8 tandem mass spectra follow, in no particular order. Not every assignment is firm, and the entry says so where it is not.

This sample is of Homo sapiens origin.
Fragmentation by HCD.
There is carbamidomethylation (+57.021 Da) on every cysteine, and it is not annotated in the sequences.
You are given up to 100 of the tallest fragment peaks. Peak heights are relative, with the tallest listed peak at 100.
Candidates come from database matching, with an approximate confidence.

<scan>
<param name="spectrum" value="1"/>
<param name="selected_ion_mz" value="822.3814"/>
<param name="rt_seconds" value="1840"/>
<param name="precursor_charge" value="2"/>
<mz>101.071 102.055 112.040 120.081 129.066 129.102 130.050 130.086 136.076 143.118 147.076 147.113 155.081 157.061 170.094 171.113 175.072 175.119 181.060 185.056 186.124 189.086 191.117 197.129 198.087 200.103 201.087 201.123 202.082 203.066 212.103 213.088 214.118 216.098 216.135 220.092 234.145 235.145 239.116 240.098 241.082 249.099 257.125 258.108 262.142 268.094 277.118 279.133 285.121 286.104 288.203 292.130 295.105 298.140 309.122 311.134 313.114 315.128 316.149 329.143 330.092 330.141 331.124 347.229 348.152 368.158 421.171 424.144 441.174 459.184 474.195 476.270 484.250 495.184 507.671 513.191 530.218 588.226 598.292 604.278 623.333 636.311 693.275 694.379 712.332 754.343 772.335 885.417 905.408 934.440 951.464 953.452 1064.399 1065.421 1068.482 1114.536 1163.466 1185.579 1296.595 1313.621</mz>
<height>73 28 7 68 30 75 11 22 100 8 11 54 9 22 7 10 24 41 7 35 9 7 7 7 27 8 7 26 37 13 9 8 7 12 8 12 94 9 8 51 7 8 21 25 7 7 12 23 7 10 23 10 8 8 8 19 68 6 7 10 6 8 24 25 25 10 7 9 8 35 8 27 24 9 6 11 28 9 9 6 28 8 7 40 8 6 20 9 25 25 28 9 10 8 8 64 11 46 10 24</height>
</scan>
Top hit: N[Deamidated]SQQAYQEAFEISK
P(correct): 0.90
Alternatives: NSQ[Deamidated]QAYQEAFEISK [0.05]
Monoisotopic mass: 1642.7475 Da; From protein: 14-3-3 protein beta/alpha (YWHAB, P31946); Taxon: Homo sapiens
Ion assignments (top candidate):
147.113  y1
234.145  y2
347.229  y3
476.270  y4
623.333  y5
694.379  y6
951.464  y8
1114.536  y9
1185.579  y10
1313.621  y11
203.066  b2
331.124  b3
459.184  b4
530.218  b5
693.275  b6
129.102  y1-H2O
130.086  y1-NH3
216.135  y2-H2O
934.440  y8-NH3
1296.595  y11-NH3
712.332  y12-H2O(2+)
185.056  b2-H2O
313.114  b3-H2O
441.174  b4-H2O
513.191  b5-NH3
175.072  a2
198.087  int SQ-H2O
200.103  int QA
201.087  int EA
201.123  int IS
216.098  int SQ
240.098  int QE-H2O
257.125  int QQ
258.108  int QE
277.118  int FE
292.130  int YQ
311.134  int QEA-H2O
329.143  int QEA
330.141  int EAF-H2O
348.152  int EAF
421.171  int YQE
101.071  imm Q
102.055  imm E
120.081  imm F
136.076  imm Y

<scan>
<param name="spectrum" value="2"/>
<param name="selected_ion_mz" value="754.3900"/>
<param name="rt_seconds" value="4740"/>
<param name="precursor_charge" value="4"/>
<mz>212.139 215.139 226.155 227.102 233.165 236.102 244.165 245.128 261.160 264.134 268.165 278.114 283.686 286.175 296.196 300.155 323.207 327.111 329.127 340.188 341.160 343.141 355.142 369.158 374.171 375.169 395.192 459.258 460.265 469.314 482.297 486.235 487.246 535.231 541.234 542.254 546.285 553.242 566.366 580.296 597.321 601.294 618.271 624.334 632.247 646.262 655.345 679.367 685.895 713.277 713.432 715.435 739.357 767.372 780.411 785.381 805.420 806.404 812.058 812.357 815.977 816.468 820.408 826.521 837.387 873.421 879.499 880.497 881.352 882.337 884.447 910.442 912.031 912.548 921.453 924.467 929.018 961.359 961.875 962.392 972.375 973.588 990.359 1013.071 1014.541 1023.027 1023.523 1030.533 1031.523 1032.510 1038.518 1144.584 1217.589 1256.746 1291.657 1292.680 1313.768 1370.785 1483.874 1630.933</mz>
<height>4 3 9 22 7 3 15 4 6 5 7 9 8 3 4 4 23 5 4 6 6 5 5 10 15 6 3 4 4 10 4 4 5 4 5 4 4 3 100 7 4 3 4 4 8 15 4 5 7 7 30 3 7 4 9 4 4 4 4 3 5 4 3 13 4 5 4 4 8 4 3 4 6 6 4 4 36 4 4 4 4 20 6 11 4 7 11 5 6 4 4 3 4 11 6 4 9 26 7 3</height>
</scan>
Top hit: [Acetyl]-KTHTCPPCPAPELLGGPSVFLFPPKPK
P(correct): 0.90
Alternatives: nothing close
Monoisotopic mass: 3013.5558 Da
Ion assignments:
244.165  y2
469.314  y4
566.366  y5
283.686  y5(2+)
713.432  y6
826.521  y7
973.588  y8
1256.746  y11
1313.768  y12
1370.785  y13
685.895  y13(2+)
1483.874  y14
912.031  y17(2+)
924.467  b25(3+)
226.155  y2-H2O
375.169  b6-H2O(2+)
323.207  int PPK
329.127  int CPA
340.188  int PEL
355.142  int CPP
395.192  int PAPE

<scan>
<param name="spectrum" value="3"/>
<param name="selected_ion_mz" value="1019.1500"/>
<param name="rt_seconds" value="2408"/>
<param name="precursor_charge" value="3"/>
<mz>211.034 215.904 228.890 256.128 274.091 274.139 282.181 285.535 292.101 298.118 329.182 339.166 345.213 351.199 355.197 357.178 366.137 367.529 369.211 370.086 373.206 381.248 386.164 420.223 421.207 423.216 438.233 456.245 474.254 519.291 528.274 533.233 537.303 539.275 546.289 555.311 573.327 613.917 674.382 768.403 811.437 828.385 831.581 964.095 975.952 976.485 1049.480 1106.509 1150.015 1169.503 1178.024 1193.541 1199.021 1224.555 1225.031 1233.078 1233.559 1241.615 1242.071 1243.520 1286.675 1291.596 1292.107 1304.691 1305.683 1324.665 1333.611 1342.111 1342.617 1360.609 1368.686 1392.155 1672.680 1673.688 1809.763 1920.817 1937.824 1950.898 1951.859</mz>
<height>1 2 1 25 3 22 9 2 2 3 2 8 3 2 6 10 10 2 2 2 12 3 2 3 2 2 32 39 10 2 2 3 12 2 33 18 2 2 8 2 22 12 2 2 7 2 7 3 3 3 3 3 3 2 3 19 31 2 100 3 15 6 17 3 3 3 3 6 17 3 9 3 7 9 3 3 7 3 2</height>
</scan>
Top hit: SSVVTVPSSNFGTQTYTCNVDHKPSNTK
P(correct): 0.90
Alternatives: nothing close
Monoisotopic mass: 3054.4353 Da; From protein: Immunoglobulin heavy constant gamma 2 (IGHG2, P01859); Taxon: Homo sapiens
Ion assignments:
546.289  y5
674.382  y6
811.437  y7
1950.898  y17
975.952  y17(2+)
1049.480  y18(2+)
1106.509  y19(2+)
1150.015  y20(2+)
1193.541  y21(2+)
1242.071  y22(2+)
1291.596  y23(2+)
1342.111  y24(2+)
274.139  b3
373.206  b4
474.254  b5
573.327  b6
528.274  y5-H2O
329.182  y6-NH3(2+)
1233.078  y22-H2O(2+)
1233.559  y22-NH3(2+)
1333.611  y24-NH3(2+)
256.128  b3-H2O
355.197  b4-H2O
456.245  b5-H2O
555.311  b6-H2O
345.213  a4
386.164  int PSSN
533.233  int PSSNF
1292.107  y23(2+) isotope
1342.617  y24(2+) isotope

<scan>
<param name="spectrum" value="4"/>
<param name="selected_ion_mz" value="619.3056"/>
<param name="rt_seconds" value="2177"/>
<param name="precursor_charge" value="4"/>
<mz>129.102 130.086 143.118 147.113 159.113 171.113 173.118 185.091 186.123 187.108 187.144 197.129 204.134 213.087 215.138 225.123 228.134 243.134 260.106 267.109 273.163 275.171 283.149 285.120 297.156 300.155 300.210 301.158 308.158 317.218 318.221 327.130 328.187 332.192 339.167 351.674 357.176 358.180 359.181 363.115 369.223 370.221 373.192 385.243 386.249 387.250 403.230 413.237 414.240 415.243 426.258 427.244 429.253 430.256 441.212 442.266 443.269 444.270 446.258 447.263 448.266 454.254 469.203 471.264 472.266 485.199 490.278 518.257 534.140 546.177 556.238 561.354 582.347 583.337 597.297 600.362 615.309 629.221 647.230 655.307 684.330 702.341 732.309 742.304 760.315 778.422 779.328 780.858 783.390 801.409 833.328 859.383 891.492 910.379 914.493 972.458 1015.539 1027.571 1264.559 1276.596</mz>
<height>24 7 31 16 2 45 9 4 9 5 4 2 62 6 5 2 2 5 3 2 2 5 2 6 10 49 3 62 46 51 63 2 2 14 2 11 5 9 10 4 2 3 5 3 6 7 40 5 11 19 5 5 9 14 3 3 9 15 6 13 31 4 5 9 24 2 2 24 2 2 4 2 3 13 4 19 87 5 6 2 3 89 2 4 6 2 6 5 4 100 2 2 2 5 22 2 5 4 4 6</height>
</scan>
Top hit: IRENISEWRN[Deamidated]CTIVSPDAGGAK
P(correct): 0.45
Alternatives: IREN[Deamidated]ISEWRNCTIVSPDAGGAK [0.40]
From protein: Ribose-phosphate pyrophosphokinase 1 (PRPS1, P60891); Taxon: Homo sapiens
Ion assignments (top candidate):
147.113  y1
275.171  y3
332.192  y4
403.230  y5
518.257  y6
615.309  y7
308.158  y7(2+)
702.341  y8
351.674  y8(2+)
801.409  y9
914.493  y10
1015.539  y11
780.858  b12(2+)
129.102  y1-H2O
130.086  y1-NH3
597.297  y7-H2O
684.330  y8-H2O
972.458  y18-H2O(2+)
339.167  int ENI-H2O
357.176  int ENI
469.203  int PDAGGA

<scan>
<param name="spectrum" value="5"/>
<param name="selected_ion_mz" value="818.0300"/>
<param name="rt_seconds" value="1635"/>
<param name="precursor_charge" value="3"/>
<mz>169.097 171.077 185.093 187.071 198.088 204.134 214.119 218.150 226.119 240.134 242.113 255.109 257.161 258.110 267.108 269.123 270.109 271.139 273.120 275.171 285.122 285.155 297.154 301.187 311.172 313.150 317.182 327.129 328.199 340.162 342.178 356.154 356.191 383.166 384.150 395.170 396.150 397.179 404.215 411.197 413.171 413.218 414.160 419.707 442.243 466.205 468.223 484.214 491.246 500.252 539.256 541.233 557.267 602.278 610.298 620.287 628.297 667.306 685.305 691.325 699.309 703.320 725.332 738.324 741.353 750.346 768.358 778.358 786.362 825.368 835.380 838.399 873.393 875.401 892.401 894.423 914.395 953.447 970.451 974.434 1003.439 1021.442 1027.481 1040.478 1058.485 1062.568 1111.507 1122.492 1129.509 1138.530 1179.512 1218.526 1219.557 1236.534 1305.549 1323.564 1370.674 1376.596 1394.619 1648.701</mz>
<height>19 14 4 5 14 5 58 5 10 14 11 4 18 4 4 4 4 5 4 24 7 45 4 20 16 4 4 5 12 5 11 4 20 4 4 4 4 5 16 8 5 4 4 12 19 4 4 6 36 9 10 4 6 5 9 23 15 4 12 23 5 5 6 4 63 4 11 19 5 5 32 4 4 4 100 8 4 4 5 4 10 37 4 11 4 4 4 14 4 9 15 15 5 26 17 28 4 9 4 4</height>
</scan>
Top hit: AAAAAGSGAGTGGGTASGGTEGGSAESEGAK
P(correct): 0.99
Alternatives: nothing close
Monoisotopic mass: 2451.0746 Da; From protein: Heterogeneous nuclear ribonucleoprotein D0 (HNRNPD, Q14103); Taxon: Homo sapiens
Ion assignments:
218.150  y2
275.171  y3
404.215  y4
491.246  y5
620.287  y6
691.325  y7
778.358  y8
835.380  y9
892.401  y10
1021.442  y11
1122.492  y12
1179.512  y13
1236.534  y14
1323.564  y15
214.119  b3
285.155  b4
356.191  b5
413.218  b6
557.267  b8
1058.485  b15
257.161  y3-H2O
602.278  y6-H2O
1003.439  y11-H2O
1218.526  y14-H2O
1305.549  y15-H2O
1376.596  y16-H2O
1648.701  y20-H2O
539.256  b8-H2O
610.298  b9-H2O
768.358  b11-H2O
1040.478  b15-H2O
1111.507  b16-H2O
328.199  a5
187.071  int EG
258.110  int EGA
271.139  int AAAG
273.120  int AGSG

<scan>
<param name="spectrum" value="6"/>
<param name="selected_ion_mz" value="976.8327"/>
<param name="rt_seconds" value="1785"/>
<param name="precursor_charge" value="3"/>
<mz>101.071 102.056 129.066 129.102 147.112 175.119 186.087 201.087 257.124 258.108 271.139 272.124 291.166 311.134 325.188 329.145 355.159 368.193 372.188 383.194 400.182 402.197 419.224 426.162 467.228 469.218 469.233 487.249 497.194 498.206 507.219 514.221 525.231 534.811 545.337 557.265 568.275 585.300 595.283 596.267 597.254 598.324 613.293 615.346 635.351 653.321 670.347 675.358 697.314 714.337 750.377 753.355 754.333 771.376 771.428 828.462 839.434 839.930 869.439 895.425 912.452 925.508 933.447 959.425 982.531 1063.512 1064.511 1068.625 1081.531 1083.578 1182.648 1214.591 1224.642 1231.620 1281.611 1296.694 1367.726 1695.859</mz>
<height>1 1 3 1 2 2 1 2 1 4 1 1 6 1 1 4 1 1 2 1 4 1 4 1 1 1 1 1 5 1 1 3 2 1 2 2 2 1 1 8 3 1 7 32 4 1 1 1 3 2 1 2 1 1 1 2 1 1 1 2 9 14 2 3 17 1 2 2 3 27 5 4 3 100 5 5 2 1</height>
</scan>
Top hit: TVEFDVVEGEKGAEAANVTGPGGVPVQGSK
P(correct): 0.90
Alternatives: nothing close
Monoisotopic mass: 2927.4512 Da; From protein: Y-box-binding protein 1 (YBX1, P67809); Taxon: Homo sapiens
Ion assignments:
147.112  y1
291.166  y3
419.224  y4
615.346  y6
771.428  y8
828.462  y9
925.508  y10
982.531  y11
1083.578  y12
1182.648  y13
1296.694  y14
1367.726  y15
1695.859  y19
129.102  y1-H2O
402.197  y4-NH3
598.324  y6-NH3
675.358  y15-H2O(2+)
839.434  y19-H2O(2+)
839.930  y19-NH3(2+)
257.124  int AAN
258.108  int GAE
272.124  int AEA
325.188  int PVQ
329.145  int GAEA
372.188  int GEKG
101.071  imm Q
102.056  imm E

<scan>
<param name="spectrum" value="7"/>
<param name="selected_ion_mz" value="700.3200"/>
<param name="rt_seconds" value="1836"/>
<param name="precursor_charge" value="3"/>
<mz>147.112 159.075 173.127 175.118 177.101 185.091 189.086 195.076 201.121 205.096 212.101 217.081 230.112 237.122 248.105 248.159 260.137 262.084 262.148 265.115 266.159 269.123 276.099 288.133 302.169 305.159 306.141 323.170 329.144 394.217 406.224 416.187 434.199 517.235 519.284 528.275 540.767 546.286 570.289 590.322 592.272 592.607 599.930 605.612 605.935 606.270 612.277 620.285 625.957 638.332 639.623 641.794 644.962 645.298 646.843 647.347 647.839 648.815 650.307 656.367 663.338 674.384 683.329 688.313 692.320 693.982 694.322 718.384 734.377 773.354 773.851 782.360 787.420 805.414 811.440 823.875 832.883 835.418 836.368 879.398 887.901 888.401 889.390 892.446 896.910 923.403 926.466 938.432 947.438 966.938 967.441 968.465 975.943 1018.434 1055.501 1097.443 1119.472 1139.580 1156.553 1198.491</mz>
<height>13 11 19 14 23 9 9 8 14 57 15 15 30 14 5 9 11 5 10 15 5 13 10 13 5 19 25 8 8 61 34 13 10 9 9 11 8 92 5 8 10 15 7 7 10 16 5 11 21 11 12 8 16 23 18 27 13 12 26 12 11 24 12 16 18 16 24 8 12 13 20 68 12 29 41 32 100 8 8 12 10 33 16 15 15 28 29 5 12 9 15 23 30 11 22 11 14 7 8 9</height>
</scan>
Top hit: FGTQTYTCNVDHKPSNTK picked at isotope +1
P(correct): 0.90
Alternatives: nothing close
Monoisotopic mass: 2096.9586 Da; From protein: Immunoglobulin heavy constant gamma 2 (IGHG2, P01859); Taxon: Homo sapiens
Ion assignments:
147.112  y1
248.159  y2
546.286  y5
674.384  y6
811.440  y7
406.224  y7(2+)
926.466  y8
1139.580  y10
570.289  y10(2+)
650.307  y11(2+)
782.360  y13(2+)
832.883  y14(2+)
896.910  y15(2+)
947.438  y16(2+)
975.943  y17(2+)
205.096  b2
306.141  b3
434.199  b4
528.275  y5-H2O
656.367  y6-H2O
641.794  y11-NH3(2+)
692.320  y12-NH3(2+)
773.354  y13-H2O(2+)
773.851  y13-NH3(2+)
823.875  y14-H2O(2+)
887.901  y15-H2O(2+)
888.401  y15-NH3(2+)
938.432  y16-H2O(2+)
966.938  y17-H2O(2+)
288.133  b3-H2O
416.187  b4-H2O
517.235  b5-H2O
177.101  a2
693.982  precursor-H2O(3+)
694.322  precursor-NH3(3+)
159.075  int GT
185.091  int PS
212.101  int TQ-H2O
230.112  int TQ
237.122  int TY-CO
262.084  int TC
265.115  int TY
266.159  int HK
329.144  int NVD
967.441  y17-H2O(2+) isotope

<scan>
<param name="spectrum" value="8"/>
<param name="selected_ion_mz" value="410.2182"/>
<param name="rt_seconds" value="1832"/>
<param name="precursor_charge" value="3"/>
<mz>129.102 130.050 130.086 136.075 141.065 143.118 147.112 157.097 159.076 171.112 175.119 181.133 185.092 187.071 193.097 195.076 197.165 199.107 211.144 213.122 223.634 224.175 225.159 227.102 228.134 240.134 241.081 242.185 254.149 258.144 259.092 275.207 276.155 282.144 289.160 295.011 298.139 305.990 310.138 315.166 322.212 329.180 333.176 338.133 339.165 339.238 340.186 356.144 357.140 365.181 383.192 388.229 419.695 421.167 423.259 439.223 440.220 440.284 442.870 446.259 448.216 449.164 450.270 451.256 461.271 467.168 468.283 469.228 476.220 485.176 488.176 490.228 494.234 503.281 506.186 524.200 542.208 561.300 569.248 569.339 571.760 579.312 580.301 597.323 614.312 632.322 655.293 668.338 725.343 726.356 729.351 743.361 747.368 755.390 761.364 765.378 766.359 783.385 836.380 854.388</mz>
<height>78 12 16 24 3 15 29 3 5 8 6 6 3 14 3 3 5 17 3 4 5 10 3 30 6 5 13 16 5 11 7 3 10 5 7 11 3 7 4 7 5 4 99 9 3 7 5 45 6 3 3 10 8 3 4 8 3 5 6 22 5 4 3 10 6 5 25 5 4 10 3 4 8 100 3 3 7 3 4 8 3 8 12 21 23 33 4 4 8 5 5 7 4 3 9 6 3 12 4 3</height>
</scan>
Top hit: KLPEEEGLGEK
P(correct): 0.99
Alternatives: nothing close
Monoisotopic mass: 1227.6347 Da; From protein: Snurportin-1 (SNUPN, O95149); Taxon: Homo sapiens
Ion assignments:
147.112  y1
276.155  y2
333.176  y3
446.259  y4
223.634  y4(2+)
503.281  y5
632.322  y6
761.364  y7
494.234  y9(2+)
242.185  b2
339.238  b3
468.283  b4
597.323  b5
783.385  b7
129.102  y1-H2O
130.086  y1-NH3
258.144  y2-H2O
315.166  y3-H2O
614.312  y6-H2O
743.361  y7-H2O
224.175  b2-H2O
225.159  b2-NH3
322.212  b3-NH3
450.270  b4-H2O
451.256  b4-NH3
579.312  b5-H2O
580.301  b5-NH3
765.378  b7-H2O
766.359  b7-NH3
383.192  b7-H2O(2+)
440.284  a4
755.390  a7
143.118  int GL-CO
159.076  int EG-CO
171.112  int GL
187.071  int EG
199.107  int PE-CO
211.144  int LP
227.102  int PE
228.134  int GLG
241.081  int EE-H2O
259.092  int EE
338.133  int PEE-H2O
340.186  int LPE
356.144  int PEE
469.228  int LPEE
542.208  int PEEEG
655.293  int PEEEGL